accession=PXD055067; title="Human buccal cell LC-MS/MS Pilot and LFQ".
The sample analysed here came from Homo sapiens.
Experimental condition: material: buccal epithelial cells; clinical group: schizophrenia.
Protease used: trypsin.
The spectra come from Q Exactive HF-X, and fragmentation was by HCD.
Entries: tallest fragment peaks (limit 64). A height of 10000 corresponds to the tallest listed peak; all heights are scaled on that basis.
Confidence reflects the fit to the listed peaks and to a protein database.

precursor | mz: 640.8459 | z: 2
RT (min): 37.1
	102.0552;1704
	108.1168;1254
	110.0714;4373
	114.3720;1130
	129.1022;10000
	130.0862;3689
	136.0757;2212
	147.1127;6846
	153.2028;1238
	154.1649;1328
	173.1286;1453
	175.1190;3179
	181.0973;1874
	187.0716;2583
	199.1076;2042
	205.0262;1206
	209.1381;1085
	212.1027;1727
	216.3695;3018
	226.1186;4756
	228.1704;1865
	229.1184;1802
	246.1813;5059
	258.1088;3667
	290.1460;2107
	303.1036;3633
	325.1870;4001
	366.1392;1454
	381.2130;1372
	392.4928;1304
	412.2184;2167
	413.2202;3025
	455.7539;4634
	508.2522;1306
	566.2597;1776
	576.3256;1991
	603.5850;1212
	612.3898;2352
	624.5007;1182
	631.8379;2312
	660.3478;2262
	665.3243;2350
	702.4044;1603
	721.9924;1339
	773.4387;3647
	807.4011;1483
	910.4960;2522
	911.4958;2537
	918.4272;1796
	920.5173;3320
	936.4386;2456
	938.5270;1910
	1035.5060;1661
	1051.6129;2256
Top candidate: EGAIHAVEEVVK
Certainty: 99%
PTMs: none; Elemental formula: C56H93N15O19; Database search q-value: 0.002; Taxon: Homo sapiens; Measured neutral mass: 1279.677 Da; Order taken from the database: V7-E8
Interpreted peaks: y_1-H2O = 129.1022, y_1 = 147.1127, y_2 = 246.1813, y_8 2+ = 455.7539, Imm-H = 110.0714, y_1-NH3 = 130.0862, b_3 = 258.1088, y_7 = 773.4387, b_2 = 187.0716, y_8 iso1 = 911.4958, y_8 = 910.4960, b_9 = 936.4386, precursor-H2O 2+ = 631.8379, b_7-H2O = 660.3478, b_6 2+ = 290.1460, y_11 2+ = 576.3256, y_2-H2O = 228.1704, internal VE = 229.1184, b_9-H2O = 918.4272, a_1 = 102.0552, b_10 = 1035.5060, y_6 = 702.4044, b_8 = 807.4011, b_5 = 508.2522